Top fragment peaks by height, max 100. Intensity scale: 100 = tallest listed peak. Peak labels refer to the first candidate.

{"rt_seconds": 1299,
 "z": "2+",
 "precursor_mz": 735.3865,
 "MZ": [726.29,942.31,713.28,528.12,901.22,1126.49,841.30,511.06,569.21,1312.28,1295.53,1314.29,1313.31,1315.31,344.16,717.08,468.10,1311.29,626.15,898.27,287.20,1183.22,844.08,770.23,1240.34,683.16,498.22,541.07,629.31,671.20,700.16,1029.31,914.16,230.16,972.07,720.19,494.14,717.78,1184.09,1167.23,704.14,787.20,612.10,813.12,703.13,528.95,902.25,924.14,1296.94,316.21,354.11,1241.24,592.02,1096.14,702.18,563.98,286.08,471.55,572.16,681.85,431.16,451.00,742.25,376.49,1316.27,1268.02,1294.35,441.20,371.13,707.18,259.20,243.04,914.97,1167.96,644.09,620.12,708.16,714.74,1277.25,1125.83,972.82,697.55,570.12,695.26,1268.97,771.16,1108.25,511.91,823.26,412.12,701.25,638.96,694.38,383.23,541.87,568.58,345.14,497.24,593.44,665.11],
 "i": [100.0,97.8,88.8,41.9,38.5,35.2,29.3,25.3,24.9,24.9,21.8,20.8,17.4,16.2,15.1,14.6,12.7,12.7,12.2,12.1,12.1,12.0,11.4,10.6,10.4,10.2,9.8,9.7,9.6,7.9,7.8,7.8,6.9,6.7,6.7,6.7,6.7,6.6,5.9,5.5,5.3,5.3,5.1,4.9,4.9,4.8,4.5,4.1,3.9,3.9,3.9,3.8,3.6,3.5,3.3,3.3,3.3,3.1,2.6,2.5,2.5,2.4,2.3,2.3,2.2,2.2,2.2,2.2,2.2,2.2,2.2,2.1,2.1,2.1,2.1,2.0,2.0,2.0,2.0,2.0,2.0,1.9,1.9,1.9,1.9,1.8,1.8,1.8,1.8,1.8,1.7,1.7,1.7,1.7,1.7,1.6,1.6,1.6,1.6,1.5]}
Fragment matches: y2-NH3 286.08 | b1 287.20 | a2 316.21 | b2 344.16 | y4 431.16 | b3 441.20 | b4 498.22 | y5-NH3 511.06 | y5-NH3 isotope 511.91 | y5 528.12 | y5 isotope 528.95 | b5 569.21 | b5 isotope 570.12 | y6-NH3 612.10 | b6 626.15 | y6 629.31 | b7 or y7-NH3 683.16 | y7 700.16 | y7 isotope 701.25 | precursor-H2O++ 726.29 | a8 742.25 | b8 770.23 | b8 isotope 771.16 | y8 787.20 | b9-H2O 823.26 | b9 841.30 | y10 901.22 | y10 isotope 902.25 | b10 942.31 | y12 1029.31 | y13 1126.49 | b14 1295.53
Putative peptide: (tmt)-GGPGAGGSATPGAQR [0.99]
PTMs: a TMT 6/10/11-plex tag on the N-terminus
Calculated monoisotopic mass: 1468.7585 Da
Share of listed intensity explained: 56%
Bond coverage: 12 of 14
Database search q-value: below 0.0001

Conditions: Sample from Mus musculus. Digestion: trypsin. Fragmentation | CID. Low-resolution MS/MS; allow 0.5 m/z on fragment masses.